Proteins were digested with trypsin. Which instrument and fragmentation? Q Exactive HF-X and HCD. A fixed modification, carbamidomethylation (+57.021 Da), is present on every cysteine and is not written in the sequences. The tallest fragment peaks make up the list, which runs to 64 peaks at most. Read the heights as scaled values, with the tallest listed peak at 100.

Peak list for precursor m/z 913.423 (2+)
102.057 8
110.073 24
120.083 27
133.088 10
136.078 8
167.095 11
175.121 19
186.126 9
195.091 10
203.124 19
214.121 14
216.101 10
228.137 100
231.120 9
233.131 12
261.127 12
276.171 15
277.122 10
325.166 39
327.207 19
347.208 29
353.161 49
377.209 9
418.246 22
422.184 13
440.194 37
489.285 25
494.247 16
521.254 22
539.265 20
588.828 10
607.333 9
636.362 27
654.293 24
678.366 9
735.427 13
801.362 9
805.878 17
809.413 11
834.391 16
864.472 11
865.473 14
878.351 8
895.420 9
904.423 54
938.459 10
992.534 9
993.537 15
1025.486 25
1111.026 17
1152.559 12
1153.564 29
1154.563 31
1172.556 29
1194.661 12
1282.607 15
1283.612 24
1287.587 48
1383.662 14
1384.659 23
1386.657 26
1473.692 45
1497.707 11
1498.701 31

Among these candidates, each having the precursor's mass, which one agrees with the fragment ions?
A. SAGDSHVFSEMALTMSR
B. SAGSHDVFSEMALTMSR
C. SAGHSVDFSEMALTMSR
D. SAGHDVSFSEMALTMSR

C, that is, SAGHSVDFSEMALTMSR. Matches (b and y ions) = 13 for A, 15 for B, 19 for C and 15 for D.

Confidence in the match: 0.90
Peak annotations: 904.423 = precursor-H2O 2+; 353.161 = b4; 1287.587 = y11; 1473.692 = y13; 325.166 = a4; 440.194 = b5; 1172.556 = y10; 120.083 = imm F; 1386.657 = y12; 1025.486 = y9; 110.073 = imm H; 654.293 = b7; 521.254 = b6-H2O; 539.265 = b6; 175.121 = y1; 805.878 = y14 2+; 834.391 = y15 2+; 494.247 = y4; 422.184 = b5-H2O; 809.413 = y7; 167.095 = int(GH-CO); 195.091 = int(GH); 216.101 = b3; 938.459 = y8; 801.362 = b8; 607.333 = y5; 678.366 = y6; 102.057 = imm E
Further peaks fit a co-eluting peptide: INVNTECQEVFAAATR, 2+, precursor 911.95. Ions: 228.137 = b2; 276.171 = y2; 327.207 = b3; 347.208 = y3; 418.246 = y4; 489.285 = y5; 735.427 = y7; 864.472 = y8; 992.534 = y9; 1152.559 = y10